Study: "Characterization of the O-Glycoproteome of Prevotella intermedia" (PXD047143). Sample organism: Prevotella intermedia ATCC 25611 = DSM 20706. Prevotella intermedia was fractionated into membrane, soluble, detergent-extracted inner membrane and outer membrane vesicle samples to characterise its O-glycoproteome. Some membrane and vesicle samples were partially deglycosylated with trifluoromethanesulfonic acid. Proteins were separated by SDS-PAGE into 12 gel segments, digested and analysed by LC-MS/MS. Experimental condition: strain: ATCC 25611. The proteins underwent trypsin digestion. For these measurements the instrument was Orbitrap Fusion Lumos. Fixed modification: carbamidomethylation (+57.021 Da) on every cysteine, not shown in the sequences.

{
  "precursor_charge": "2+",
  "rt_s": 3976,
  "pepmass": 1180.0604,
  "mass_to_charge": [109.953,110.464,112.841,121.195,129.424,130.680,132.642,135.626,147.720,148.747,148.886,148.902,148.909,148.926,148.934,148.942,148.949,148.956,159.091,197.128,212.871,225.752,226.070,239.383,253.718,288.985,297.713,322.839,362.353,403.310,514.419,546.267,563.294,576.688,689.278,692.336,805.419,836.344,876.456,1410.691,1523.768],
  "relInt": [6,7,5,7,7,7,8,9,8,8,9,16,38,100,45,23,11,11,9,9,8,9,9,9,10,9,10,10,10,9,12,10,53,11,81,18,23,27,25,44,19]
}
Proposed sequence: [+26.0157]-IGFDDDFIYEEIALEPQYR
Probability: 40%
Not ruled out: other (confidence 60%)
Peak labels:
y4: 563.294
y5: 692.336
y6: 805.419
y7: 876.456
y11: 1410.691
y12: 1523.768
b2: 197.128
b6: 689.278
b7: 836.344
y4-NH3: 546.267